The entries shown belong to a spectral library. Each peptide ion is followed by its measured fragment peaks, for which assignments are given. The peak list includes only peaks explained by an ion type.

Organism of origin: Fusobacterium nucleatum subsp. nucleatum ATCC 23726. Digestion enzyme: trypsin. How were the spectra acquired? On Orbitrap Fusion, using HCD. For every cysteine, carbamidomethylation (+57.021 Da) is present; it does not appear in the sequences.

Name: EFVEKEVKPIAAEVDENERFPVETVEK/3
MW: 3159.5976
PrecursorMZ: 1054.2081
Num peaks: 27
229.118 16 int VE
249.124 38 a2
258.145 61 y2-H2O
276.156 44 y2
277.119 67 b2
357.214 18 y3-H2O
358.180 28 b3-H2O
375.226 20 y3
376.190 22 b3
476.273 31 y4
486.260 21 b8-H2O^2
505.232 21 b4
605.317 17 y5
633.326 14 b5
738.871 13 y12^2
739.374 14 y12^2 isotope
744.361 42 b6-H2O
762.369 62 b6
801.442 19 y7
843.435 23 b7-H2O
861.440 51 b7
989.534 14 b8
1048.523 16 precursor-NH3^3
1077.529 16 y19-H2O^2
1086.541 100 y19^2
1256.140 18 y22-NH3^2
1591.750 14 y13
Estimated confidence: almost certain